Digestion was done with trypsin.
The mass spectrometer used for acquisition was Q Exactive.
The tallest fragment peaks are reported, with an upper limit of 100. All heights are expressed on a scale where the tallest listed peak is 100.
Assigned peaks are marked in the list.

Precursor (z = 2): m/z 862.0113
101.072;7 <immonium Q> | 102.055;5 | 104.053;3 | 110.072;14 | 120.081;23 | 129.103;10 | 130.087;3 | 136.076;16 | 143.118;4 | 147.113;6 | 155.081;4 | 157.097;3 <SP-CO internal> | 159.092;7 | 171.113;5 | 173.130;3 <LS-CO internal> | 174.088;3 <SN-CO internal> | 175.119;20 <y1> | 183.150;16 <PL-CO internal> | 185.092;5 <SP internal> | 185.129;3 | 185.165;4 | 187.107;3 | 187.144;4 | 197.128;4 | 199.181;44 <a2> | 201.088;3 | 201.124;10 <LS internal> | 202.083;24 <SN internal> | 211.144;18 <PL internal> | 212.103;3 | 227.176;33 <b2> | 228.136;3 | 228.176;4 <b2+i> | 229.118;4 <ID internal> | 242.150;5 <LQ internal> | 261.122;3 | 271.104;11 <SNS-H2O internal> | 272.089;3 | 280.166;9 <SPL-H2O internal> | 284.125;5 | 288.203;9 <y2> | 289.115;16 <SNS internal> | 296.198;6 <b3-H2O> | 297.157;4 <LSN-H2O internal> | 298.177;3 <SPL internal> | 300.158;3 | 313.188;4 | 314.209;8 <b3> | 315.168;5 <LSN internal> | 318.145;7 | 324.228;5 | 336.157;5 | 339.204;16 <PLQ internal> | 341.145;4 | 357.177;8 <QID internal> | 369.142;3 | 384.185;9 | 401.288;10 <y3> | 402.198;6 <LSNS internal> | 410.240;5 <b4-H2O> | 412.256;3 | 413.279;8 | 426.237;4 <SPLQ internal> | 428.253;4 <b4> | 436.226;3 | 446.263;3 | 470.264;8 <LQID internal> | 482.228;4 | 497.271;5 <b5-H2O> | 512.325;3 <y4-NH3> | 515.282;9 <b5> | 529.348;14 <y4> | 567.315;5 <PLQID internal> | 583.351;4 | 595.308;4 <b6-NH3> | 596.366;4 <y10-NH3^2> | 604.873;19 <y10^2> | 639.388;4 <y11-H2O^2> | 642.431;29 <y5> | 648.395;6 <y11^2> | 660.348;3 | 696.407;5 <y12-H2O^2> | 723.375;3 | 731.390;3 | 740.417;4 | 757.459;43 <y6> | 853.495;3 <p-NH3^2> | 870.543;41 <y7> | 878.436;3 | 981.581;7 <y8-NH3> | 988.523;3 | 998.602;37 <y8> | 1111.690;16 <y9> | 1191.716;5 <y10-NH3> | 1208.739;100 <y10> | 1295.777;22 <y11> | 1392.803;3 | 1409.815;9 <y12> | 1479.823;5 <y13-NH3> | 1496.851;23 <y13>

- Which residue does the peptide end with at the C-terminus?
  Arginine, R.

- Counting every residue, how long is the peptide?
  15 amino acid residues.

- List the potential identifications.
  LLSNSPLQIDIQLLR 99%
Likely interfering peptide: QALQALAPLLPGEYQSGLAWAQQK (3+, m/z 861.13): y1 147.113, b3 313.188, y5 660.348, y6 731.390, y9 988.523